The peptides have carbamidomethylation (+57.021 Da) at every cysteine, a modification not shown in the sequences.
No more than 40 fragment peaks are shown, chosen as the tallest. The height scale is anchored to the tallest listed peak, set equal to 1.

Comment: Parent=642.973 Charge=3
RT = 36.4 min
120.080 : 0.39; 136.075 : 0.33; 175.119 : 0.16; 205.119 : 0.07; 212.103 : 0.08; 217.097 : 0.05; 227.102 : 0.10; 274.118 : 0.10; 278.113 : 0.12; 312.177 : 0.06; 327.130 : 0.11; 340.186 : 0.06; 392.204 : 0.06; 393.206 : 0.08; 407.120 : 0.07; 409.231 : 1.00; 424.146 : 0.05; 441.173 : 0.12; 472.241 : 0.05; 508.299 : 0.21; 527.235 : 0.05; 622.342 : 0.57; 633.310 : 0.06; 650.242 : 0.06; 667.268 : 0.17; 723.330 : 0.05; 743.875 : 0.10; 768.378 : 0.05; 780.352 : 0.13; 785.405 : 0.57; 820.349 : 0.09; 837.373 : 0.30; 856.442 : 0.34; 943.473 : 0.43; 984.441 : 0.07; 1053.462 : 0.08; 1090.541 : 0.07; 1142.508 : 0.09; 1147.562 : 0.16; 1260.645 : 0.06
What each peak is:
y1: 175.119
y2: 312.177
y3: 409.231
y3^2: 205.119
y4: 508.299
y5: 622.342
y6: 785.405
y6^2: 393.206
y7: 856.442
y8: 943.473
y8^2: 472.241
y9: 1090.541
y10: 1147.562
y11: 1260.645
y13^2: 743.875
b2: 212.103
b4: 441.173
b6: 667.268
b7: 780.352
b8: 837.373
b9: 984.441
b11: 1142.508
y3-17: 392.204
y6-17: 768.378
b4-17: 424.146
b6-17: 650.242
b8-17: 820.349
b10-18: 1053.462
PE internal: 227.102
YN internal: 278.113
PND internal: 327.130
PEL internal: 340.186
immonium F: 120.080
immonium Y: 136.075
Best hit: NPNDPELGFSAYNVPHR
Confidence: 95%
PTMs: none
Calculated monoisotopic mass: 1925.9020 Da
Matched intensity: 94%
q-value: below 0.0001
Precursor neutral mass: 1925.897 Da
Order not shown by the fragments: N1-P2, N3-D4, P5-E6

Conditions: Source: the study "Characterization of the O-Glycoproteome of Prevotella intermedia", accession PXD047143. Species: Prevotella intermedia ATCC 25611 = DSM 20706. Proteolysis: trypsin. The spectra were recorded on Orbitrap Fusion Lumos.